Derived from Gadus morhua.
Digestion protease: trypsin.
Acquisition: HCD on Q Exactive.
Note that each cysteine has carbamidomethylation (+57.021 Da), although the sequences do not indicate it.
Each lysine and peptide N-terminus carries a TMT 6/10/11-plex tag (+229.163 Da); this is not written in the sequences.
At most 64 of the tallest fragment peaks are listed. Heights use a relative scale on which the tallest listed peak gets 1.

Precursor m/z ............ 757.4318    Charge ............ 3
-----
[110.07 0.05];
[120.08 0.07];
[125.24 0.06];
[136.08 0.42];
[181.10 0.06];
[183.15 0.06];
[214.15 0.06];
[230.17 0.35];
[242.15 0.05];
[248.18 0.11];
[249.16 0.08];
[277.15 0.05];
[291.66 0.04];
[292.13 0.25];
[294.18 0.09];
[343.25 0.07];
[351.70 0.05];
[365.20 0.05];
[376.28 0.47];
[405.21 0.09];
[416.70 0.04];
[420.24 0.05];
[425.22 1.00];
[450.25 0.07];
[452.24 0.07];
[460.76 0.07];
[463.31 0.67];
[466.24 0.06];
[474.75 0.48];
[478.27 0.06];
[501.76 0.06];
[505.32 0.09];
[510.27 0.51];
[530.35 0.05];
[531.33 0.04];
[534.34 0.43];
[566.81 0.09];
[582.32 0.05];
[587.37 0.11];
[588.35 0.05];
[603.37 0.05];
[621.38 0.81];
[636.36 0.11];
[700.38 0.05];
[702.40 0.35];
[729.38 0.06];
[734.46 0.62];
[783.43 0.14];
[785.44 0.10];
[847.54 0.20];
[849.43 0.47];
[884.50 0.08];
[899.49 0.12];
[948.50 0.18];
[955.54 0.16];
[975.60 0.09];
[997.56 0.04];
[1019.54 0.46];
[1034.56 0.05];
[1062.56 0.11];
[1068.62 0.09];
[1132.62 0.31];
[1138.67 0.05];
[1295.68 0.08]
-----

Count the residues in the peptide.
17 amino acid residues.

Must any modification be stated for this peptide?
Yes (oxidation on M6).

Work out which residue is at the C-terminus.
That is lysine (K).

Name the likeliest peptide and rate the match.
ISTGNM[Oxidation]VALYQILSASK
Estimated confidence: 99%

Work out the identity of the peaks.
621.38 y(4), 463.31 y(2), 734.46 y(5), 849.43 b(6), 376.28 y(1), 1019.54 b(8), 534.34 y(3), 136.08 immonium Y, 230.17 intact tag, 702.40 b(5), 1132.62 b(9), 292.13 int(YQ), 847.54 y(6), 948.50 b(7), 955.54 b(8)-CH4SO, 785.44 b(6)-CH4SO, 975.60 y(7), 405.21 int(LYQ), 1068.62 b(9)-CH4SO, 1295.68 b(10), 249.16 int(LY-CO), 884.50 b(7)-CH4SO, 343.25 b(1), 214.15 int(QI-CO), 1138.67 y(8), 588.35 b(4), 277.15 int(LY), 603.37 y(4)-H2O, 242.15 int(QI), 531.33 b(3)

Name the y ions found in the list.
y1, y2, y3, y4, y5, y6, y7 and y8.

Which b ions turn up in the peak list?
b1, b3, b4, b5, b6, b7, b8, b9 and b10.

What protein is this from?
Kininogen (Fragments) (P83856), residues 20 to 36.

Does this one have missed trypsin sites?
Missed cleavages: none.